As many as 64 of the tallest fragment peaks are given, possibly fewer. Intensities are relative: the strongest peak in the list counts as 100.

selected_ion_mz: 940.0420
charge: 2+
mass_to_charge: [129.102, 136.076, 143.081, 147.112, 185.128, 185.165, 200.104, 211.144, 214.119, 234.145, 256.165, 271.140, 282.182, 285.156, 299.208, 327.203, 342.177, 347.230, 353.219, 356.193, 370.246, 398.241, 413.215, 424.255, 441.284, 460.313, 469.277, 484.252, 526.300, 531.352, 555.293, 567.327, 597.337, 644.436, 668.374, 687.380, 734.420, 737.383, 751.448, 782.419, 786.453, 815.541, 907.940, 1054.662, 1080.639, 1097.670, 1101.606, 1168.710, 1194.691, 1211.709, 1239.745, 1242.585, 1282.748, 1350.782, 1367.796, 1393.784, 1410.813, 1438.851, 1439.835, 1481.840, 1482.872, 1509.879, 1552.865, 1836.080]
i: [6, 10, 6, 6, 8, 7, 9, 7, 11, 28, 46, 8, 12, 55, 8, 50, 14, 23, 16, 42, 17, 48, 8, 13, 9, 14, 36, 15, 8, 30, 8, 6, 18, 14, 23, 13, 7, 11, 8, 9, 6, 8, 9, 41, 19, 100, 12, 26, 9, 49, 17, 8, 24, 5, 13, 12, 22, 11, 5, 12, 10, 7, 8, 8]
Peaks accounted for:
y10 1097.670
b4 327.203
y11 1211.709
b5 398.241
b3 256.165
b6 469.277
y5 531.352
y2 234.145
y12 1282.748
b8 668.374
y3 347.230
y13 1410.813
y10-17 1080.639
b7 597.337
a5 370.246
y4 460.313
y6 644.436
int. AAAQ 342.177
y13-17 1393.784
y14 1481.840
int. AAA 214.119
a6 441.284
b9 782.419
int. AQ 200.104
y11-17 1194.691
int. AAQ 271.140
a4 299.208
y7 815.541
y15 1552.865
int. AI 185.128
int. PNAK(+43.01)I 567.327
y1 147.112
y1-18 129.102
b2 143.081
Candidate sequences:
  AAIAAAQANPNAK(+43.01)IALISK - 90%
Modifications: carbamylation on K13 | Formula: C82H143N25O25 | Calculated mass: 1878.0687 Da | Error: +0.4 ppm | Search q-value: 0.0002 | Observed mass: 1878.069 Da | Stretches of unproven order: P10-A12

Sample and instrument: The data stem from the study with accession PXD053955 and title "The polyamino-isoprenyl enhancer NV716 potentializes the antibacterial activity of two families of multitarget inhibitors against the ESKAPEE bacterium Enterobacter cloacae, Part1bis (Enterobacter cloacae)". The biological source of the sample is Enterobacter cloacae. Sample conditions: strain: ATCC 23355; material: cell lysate; extract: streptavidin enrichment of click-labelled proteins. The digestion used trypsin. Instrument = Q Exactive Plus. Fragment peaks have been charge-reduced to 1+ wherever their charge could be determined.